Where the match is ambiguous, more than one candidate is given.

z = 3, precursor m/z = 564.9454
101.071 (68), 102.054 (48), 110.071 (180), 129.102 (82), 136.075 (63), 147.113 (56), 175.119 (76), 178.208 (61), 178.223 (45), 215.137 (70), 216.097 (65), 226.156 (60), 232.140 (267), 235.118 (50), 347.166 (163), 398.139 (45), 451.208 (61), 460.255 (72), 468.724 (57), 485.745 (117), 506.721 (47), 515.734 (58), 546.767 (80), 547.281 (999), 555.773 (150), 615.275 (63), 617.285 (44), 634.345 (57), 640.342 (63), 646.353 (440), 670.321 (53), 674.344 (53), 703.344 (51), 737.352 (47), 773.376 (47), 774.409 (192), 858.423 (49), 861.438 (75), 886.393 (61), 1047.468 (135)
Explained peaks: 101.071 Imm-Q | 102.054 Imm-E | 136.075 Imm-Y | 175.119 y(1) | 216.097 internal SQ | 226.156 b(2) | 232.140 y(2) | 347.166 y(3) | 451.208 b(8)-H2O++ | 460.255 y(4) | 515.734 b(9)-NH3++ | 547.281 y(5) | 617.285 b(11)++ | 646.353 y(6) | 703.344 b(6) | 774.409 y(7) | 861.438 y(8) | 1047.468 b(9)
Interpretation: PKYDAQESQVSLDGR
Confidence: 99%
Modifications: none
Elemental formula: C71H113N21O27
Error: +1.7 ppm
Precursor neutral mass: 1691.814 Da
Termini: one end was not made by the enzyme
Residues whose order the peaks leave open: P1-K2, Y3-Q6

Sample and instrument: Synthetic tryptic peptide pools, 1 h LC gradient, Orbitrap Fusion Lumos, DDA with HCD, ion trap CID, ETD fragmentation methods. Sample conditions: run type: standard; material: synthetic tryptic peptide pool. Precursor fragmentation: HCD. Source: synthetic peptides.